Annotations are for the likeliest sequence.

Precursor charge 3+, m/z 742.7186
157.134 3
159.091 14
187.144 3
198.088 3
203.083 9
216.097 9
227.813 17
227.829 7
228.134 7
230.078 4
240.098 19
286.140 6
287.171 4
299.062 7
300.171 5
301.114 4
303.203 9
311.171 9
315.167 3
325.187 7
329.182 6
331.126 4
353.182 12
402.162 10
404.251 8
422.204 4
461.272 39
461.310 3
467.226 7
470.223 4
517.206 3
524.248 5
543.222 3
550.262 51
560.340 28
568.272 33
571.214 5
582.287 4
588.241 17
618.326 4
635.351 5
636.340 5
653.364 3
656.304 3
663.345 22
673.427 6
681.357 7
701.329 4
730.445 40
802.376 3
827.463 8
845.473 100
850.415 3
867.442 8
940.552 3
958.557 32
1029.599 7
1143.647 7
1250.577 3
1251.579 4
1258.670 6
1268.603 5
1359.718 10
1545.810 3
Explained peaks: 303.20 = y3; 404.25 = y4; 461.27 = y5; 560.34 = y6; 673.43 = y7; 730.45 = y8; 845.47 = y9; 958.56 = y10; 1029.60 = y11; 1143.65 = y12; 1258.67 = y13; 1359.72 = y14; 1545.81 = y15; 240.10 = b2; 353.18 = b3; 467.23 = b4; 568.27 = b5; 681.36 = b6; 867.44 = b7; 1268.60 = b11; 827.46 = y9-H2O; 940.55 = y10-H2O; 550.26 = b5-H2O; 663.35 = b6-H2O; 850.42 = b7-NH3; 1250.58 = b11-H2O; 1251.58 = b11-NH3; 325.19 = a3; 653.36 = a6; 198.09 = int. NT-H2O; 216.10 = int. NT; 228.13 = int. LN; 230.08 = int. DN; 286.14 = int. IDG; 300.17 = int. IW; 301.11 = int. DNA; 311.17 = int. LNT-H2O; 315.17 = int. VGTG; 329.18 = int. LNT; 331.13 = int. TDN; 402.16 = int. TDNA; 517.21 = int. WTDN; 159.09 = immonium W
Possible sequences:
* (-17.03)-QQLNTIWTDNAIDGLVGTGVK 99%
PTMs: cyclisation to pyroglutamate on the N-terminus; Monoisotopic mass: 2225.1328 Da; Precursor mass error: +0.5 ppm; Share of listed intensity explained: 83%

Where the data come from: Material from Campylobacter jejuni was analysed. Colonies lysed in urea or SDS loading buffer with heat, short SDS-PAGE stacking into one band, in-gel trypsin digestion, desalting; nanoLC C18 20-min gradient, Orbitrap Exploris 240 positive mode DDA. Recorded for this sample: material: bacterial colonies isolated from retail chicken meat; medium: selective agar, microaerobic, 37 °C; extract: whole-cell lysate, in-gel trypsin digest. Digestion: trypsin. Instrument = Orbitrap Exploris 240.